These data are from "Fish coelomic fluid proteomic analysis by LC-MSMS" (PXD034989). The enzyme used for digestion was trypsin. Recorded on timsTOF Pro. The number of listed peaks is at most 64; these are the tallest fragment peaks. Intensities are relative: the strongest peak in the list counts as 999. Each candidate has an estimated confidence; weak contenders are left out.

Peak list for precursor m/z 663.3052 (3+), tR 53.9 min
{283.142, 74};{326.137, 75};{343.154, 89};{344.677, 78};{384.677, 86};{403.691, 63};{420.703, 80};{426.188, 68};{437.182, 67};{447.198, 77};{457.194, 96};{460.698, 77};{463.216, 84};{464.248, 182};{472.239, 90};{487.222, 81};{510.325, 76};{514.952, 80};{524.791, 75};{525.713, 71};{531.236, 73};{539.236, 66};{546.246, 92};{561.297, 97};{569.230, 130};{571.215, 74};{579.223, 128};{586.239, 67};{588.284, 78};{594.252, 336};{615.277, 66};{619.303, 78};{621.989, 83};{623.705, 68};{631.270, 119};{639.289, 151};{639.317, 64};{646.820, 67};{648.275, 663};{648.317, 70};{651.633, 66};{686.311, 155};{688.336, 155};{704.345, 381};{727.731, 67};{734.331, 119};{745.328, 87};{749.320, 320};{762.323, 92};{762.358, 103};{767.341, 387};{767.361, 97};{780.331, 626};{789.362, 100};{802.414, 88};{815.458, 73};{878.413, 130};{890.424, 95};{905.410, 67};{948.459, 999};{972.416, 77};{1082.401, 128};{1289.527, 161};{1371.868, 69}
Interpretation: HPPMMWPYPYSHYPGK (90%)
Elemental formula: C96H126N22O21S2
Calculated mass: 1986.8909 Da
Cleavages seen: 6 of 15
From protein: Proline-rich extensin-like protein EPR1 isoform X2 (LOC109071344, A0A9Q9YV25)
Residues: 187-202
Observed mass: 1986.894 Da
Residues the ladder does not order: H1-M4, P7-Y8, P9-Y10, S11-H12, Y13-K16
Labelled peaks: 344.677 (y6 2+), 457.194 (internal PPMM), 463.216 (b4), 464.248 (y4), 594.252 (b5), 648.275 (internal PYSHY), 688.336 (y6), 745.328 (internal PYPYSH), 762.323 (b6-H2O), 780.331 (b6), 948.459 (y8)